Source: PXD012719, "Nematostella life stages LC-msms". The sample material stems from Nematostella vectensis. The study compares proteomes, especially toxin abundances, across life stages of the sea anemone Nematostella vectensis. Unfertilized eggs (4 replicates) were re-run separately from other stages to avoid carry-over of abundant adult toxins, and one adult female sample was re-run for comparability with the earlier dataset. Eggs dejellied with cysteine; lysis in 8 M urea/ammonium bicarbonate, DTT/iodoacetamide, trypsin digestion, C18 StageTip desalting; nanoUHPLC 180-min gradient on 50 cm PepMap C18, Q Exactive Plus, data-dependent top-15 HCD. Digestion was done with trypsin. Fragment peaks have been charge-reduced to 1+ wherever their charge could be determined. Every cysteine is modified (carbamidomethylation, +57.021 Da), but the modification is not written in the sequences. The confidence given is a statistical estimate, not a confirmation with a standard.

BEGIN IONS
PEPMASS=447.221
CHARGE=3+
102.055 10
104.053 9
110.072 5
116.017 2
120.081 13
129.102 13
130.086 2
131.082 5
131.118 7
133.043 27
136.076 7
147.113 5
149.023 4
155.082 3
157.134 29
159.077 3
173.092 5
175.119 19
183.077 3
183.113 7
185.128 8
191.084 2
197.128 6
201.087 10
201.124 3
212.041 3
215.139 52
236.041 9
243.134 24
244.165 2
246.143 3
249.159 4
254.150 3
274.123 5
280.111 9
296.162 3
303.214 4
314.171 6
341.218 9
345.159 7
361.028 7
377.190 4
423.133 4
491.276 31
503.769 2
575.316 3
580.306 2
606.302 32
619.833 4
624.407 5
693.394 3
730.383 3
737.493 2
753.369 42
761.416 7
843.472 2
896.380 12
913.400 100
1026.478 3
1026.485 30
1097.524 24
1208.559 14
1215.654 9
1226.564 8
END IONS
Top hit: LEALCFDGMKR
Confidence in the match: confident, 99%
Modifications: only the fixed ones; Formula: C57H94N16O17S2; Calculated monoisotopic mass: 1338.6424 Da; Intensity explained: 77%; Bonds covered: 9 of 10; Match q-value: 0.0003; Neutral mass: 1338.641 Da
Assignments:
E immonium 102.055
M immonium 104.053
F immonium 120.081
C(cam) immonium 133.043
int AL-CO 157.134
int EA-CO 173.092
y1 175.119
int EA-H2O 183.077
int AL 185.128
int EA 201.087
a2 215.139
b2 243.134
y4++ 246.143
int LC 274.123
b3-H2O 296.162
y2 303.214
b3 314.171
int ALC 345.159
y6++ 377.190
int CFD 423.133
y4 491.276
y5 606.302
y6 753.369
y7-NH3 896.380
y7 913.400
y8 1026.485
y9 1097.524
y10-H2O 1208.559
y10 1226.564